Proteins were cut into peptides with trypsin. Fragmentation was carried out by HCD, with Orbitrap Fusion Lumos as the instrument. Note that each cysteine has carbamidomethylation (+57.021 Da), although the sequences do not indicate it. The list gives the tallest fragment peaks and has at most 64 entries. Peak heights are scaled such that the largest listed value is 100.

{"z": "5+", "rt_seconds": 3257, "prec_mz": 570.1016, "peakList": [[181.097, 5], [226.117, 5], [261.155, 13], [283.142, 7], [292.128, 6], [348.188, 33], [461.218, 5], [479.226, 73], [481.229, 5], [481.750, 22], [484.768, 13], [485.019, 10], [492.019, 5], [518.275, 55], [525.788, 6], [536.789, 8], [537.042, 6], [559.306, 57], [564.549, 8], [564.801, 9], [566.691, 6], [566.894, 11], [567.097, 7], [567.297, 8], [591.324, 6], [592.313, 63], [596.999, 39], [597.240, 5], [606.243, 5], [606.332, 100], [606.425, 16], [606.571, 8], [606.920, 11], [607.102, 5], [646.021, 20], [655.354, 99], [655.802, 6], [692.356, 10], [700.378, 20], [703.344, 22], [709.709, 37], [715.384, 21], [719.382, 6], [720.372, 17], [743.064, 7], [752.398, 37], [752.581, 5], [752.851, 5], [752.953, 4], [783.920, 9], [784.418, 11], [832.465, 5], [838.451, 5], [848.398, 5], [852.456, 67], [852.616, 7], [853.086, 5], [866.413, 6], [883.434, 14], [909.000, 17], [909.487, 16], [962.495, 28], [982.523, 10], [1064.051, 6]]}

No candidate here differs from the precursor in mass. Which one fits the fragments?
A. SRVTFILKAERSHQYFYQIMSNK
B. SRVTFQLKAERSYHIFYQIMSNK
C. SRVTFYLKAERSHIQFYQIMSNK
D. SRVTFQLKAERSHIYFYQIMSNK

The peptide is SRVTFQLKAERSYHIFYQIMSNK (B).

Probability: 99%
Marked peaks:
| m/z | ion |
|---|---|
| 261.155 | y2 |
| 348.188 | y3 |
| 479.226 | y4 |
| 592.313 | y5 |
| 720.372 | y6 |
| 883.434 | y7 |
| 591.324 | b5 |
| 719.382 | b6 |
| 832.465 | b7 |
| 783.920 | b13^2 |
| 852.456 | b14^2 |
| 909.000 | b15^2 |
| 606.332 | b15^3 |
| 982.523 | b16^2 |
| 655.354 | b16^3 |
| 1064.051 | b17^2 |
| 709.709 | b17^3 |
| 752.398 | b18^3 |
| 461.218 | y4-18 |
| 703.344 | y6-17 |
| 866.413 | y7-17 |
| 566.691 | parent-17^5 |
| 292.128 | YQ internal |
| 566.894 | parent-17^5+i |
| 567.097 | parent-17^5+2i |
| 567.297 | parent-17^5+3i |
| 784.418 | b13^2+i |